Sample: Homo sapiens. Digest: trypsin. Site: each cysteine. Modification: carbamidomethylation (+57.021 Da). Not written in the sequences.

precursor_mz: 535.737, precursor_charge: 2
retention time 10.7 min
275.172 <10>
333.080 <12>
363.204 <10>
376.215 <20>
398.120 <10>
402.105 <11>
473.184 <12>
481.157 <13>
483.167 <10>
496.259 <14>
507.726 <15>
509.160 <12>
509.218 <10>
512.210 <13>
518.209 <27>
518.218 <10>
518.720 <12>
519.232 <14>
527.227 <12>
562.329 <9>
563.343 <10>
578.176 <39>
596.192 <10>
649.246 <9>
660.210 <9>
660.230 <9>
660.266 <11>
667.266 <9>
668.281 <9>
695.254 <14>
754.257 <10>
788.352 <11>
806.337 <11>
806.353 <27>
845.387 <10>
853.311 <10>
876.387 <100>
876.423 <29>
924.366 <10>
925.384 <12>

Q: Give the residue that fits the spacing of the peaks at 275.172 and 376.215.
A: Peak-to-peak difference 101.043; matches threonine (T), residue mass 101.048.

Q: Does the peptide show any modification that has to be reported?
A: Yes, phosphorylation on Y4.

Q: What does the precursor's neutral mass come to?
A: 1069.459 Da, i.e. (m/z − 1.00728) × 2.

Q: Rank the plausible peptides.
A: GHAY[Phospho]SVTGAK, confident, 99%

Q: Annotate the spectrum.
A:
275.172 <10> [y3]
333.080 <12> [?]
363.204 <10> [?]
376.215 <20> [y4]
398.120 <10> [?]
402.105 <11> [AY[Phospho]S internal]
473.184 <12> [?]
481.157 <13> [a4]
483.167 <10> [?]
496.259 <14> [?]
507.726 <15> [?]
509.160 <12> [b4]
509.218 <10> [?]
512.210 <13> [?]
518.209 <27> [?]
518.218 <10> [?]
518.720 <12> [?]
519.232 <14> [?]
527.227 <12> [precursor-NH3++]
562.329 <9> [y6]
563.343 <10> [?]
578.176 <39> [b5-H2O]
596.192 <10> [b5]
649.246 <9> [?]
660.210 <9> [?]
660.230 <9> [?]
660.266 <11> [?]
667.266 <9> [?]
668.281 <9> [?]
695.254 <14> [b6]
754.257 <10> [?]
788.352 <11> [?]
806.337 <11> [?]
806.353 <27> [?]
845.387 <10> [?]
853.311 <10> [b8]
876.387 <100> [y8]
876.423 <29> [?]
924.366 <10> [b9]
925.384 <12> [?]

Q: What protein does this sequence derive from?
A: Calpain-1 catalytic subunit (CAPN1, P07384), residues 271 to 280.

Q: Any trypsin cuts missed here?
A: No.

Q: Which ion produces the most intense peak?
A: The ion y8 accounts for m/z 876.387: the last 8 residues (AYSVTGAK), charge 1+.